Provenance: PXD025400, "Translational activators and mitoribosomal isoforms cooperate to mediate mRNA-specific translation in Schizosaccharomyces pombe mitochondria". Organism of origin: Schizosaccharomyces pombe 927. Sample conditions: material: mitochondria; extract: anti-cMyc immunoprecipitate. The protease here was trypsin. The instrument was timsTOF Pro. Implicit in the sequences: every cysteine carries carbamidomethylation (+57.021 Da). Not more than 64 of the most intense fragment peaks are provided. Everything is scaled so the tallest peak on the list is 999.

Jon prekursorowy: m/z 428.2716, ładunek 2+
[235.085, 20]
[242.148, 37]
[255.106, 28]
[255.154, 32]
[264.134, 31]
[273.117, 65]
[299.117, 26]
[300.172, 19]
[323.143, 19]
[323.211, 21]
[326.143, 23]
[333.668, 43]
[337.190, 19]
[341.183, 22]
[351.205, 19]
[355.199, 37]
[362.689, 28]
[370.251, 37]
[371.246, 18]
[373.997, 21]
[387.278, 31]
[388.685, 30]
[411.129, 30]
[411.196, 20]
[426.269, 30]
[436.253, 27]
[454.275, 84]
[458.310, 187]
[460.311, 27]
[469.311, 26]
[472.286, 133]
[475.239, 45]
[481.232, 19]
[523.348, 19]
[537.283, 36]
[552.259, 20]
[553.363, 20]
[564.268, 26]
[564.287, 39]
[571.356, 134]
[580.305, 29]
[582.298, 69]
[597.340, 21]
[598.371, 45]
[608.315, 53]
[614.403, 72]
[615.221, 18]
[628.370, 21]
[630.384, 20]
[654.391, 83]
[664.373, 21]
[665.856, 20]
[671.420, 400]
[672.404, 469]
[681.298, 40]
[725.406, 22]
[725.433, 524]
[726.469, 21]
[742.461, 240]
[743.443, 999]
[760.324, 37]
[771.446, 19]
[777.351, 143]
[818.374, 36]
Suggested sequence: LQNILVR [favoured, 80%]
Measured neutral mass: 854.529 Da
Fragment annotation: {"387.28": "y3", "614.40": "y5", "742.46": "y6", "242.15": "b2", "370.25": "y3-NH3", "725.43": "y6-NH3"}